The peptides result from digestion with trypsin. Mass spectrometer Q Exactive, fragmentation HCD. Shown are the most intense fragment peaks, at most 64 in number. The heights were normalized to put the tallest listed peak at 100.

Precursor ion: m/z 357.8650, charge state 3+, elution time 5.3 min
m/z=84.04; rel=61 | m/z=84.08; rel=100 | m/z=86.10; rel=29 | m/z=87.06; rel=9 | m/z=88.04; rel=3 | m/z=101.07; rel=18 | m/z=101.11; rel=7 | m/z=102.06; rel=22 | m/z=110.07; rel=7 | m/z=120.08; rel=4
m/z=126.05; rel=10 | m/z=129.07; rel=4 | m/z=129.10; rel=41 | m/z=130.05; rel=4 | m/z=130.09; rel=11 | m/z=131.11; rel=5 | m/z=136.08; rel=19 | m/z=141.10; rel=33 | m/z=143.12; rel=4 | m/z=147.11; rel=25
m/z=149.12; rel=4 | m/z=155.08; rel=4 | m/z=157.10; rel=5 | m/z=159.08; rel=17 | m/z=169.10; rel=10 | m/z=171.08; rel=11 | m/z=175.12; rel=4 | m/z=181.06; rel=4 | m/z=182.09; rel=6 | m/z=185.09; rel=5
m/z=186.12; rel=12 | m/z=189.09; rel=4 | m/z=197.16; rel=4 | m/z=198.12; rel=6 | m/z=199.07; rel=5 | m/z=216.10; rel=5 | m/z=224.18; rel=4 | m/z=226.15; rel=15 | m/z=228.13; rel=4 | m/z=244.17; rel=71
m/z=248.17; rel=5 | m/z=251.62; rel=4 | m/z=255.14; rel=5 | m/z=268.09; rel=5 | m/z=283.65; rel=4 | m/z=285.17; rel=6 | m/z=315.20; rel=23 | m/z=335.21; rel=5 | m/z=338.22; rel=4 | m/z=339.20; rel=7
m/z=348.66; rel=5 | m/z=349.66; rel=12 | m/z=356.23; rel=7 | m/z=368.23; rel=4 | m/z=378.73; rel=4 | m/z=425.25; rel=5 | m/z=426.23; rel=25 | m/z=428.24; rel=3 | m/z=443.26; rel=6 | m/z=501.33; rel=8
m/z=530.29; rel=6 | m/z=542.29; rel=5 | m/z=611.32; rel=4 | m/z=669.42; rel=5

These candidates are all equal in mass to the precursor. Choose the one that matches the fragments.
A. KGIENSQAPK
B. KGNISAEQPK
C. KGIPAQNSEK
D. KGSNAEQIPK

A; KGIENSQAPK. Matched b and y ions stand at 7 for A, 3 for B, 2 for C and 3 for D.

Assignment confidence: secure
Identified fragments: immonium E-18 (84.04), immonium K-17 (84.08), immonium L/I (86.10), immonium N (87.06), immonium Q (101.07), a_1 (101.11), immonium E (102.06), y_1-18 (129.10), y_1-17 (130.09), b_3-18^2 (141.10), y_1 (147.11), b_2-17 (169.10), b_2 (186.12), y_2-18 (226.15), y_2 (244.17), y_3 (315.20), y_4-18 (425.25), y_4-17 (426.23), y_4 (443.26), y_5 (530.29), b_5 (542.29), b_6-18 (611.32)